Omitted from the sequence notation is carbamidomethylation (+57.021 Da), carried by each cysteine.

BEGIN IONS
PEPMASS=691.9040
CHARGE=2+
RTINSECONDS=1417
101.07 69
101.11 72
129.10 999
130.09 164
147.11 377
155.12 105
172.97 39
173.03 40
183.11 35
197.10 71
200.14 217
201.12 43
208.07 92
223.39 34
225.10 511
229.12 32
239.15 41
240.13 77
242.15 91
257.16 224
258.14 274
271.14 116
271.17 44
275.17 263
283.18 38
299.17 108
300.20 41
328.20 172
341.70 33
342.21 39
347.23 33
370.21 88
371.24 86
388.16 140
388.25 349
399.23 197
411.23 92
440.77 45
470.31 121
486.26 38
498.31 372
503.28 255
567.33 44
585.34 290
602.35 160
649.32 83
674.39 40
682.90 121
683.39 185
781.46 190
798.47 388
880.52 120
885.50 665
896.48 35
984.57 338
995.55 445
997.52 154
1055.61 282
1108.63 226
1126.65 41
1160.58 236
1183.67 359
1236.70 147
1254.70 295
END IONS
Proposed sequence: KAGAAVSPVVDLQK
Certainty: almost certain, 99%
Mods: none
Calculated mass: 1381.7929 Da
Error: +0.4 ppm
Backbone bonds with an ion: 13 of 13
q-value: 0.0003
Protein match: Fatty acid-binding protein, muscle (PSYICH_LOCUS9855, A0A9P0D148)
Observed mass: 1381.793 Da
Identified fragments:
147.11  y1 +K
275.17  y2 +Q
388.25  y3 +L
503.28  y4 +D
602.35  y5 +V
798.47  y7 +PV
885.50  y8 +S
984.57  y9 +V
1055.61  y10 +A
1126.65  y11 +A
1183.67  y12 +G
1254.70  y13 +A
200.14  b2 +KA
257.16  b3 +G
328.20  b4 +A
399.23  b5 +A
498.31  b6 +V
585.34  b7 +S
341.70  b8^2 +P
781.46  b9 +V
880.52  b10 +V
440.77  b10^2
995.55  b11 +D
1108.63  b12 +L
1236.70  b13 +Q
129.10  y1-H2O
130.09  y1-NH3
258.14  y2-NH3
183.11  b2-NH3
239.15  b3-H2O
240.13  b3-NH3
567.33  b7-H2O
101.11  a1
300.20  a4
371.24  a5
470.31  a6
682.90  prec-H2O^2
683.39  prec-NH3^2
201.12  int(DL-CO)
229.12  int(DL)
242.15  int(LQ)
271.14  int(AGAA)
299.17  int(GAAV)
411.23  int(PVVD)
101.07  immonium Q

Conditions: Sample species: Psylliodes chrysocephalus. Sample details: material: whole body, adult females (pool of 4). Protein digestion was performed with trypsin. Precursors were fragmented using HCD; instrument: Q Exactive.